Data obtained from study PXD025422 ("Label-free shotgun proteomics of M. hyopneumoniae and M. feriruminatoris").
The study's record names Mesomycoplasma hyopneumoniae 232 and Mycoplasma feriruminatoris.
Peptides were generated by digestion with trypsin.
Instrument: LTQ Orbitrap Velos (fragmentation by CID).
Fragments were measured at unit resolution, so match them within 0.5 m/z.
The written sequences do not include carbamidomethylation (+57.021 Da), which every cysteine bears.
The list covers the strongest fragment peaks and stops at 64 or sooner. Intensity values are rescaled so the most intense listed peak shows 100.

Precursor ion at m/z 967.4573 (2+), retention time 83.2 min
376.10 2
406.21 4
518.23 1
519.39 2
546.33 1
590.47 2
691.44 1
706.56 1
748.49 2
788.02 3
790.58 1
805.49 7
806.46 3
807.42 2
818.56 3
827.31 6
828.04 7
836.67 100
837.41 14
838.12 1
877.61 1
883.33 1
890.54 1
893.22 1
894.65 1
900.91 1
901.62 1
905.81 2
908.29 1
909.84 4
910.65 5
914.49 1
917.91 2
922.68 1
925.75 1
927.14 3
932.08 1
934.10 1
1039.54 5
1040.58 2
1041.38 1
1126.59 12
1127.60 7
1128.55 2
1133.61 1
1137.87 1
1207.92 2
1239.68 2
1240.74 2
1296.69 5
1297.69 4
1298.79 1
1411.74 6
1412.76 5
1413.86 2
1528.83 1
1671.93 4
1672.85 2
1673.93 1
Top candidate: NFPYN[Deamidated]GISSFGGTAIGSSR at M+1
Estimated confidence: strong, 90%
Close rivals: none in contention
Modified residues: deamidation on N5; Formula: C85H125N23O29; Theoretical neutral mass: 1931.9014 Da; Explained intensity: 66%; Bonds covered: 12 of 18; Protein match: ATP-dependent 6-phosphofructokinase (pfkA, Q601D3); Location: 55-73; Protein's organism: Mesomycoplasma hyopneumoniae; Neutral mass: 1932.900 Da (M+1 peak); Stretches of unproven order: G6-I7, S9-F10, A14-I15, G16-R19
Peak assignments: y4 = 406.21; y6 = 590.47; y7 = 691.44; y8 = 748.49; y16(2+) = 788.02; y9 = 805.49; y9 isotope = 806.46; y17(2+) = 836.67; y18(2+) = 909.84; y11 = 1039.54; y11 isotope = 1040.58; y12 = 1126.59; y12 isotope = 1127.60; b10 = 1128.55; y14 = 1296.69; y14 isotope = 1297.69; y15 = 1411.74; y15 isotope = 1412.76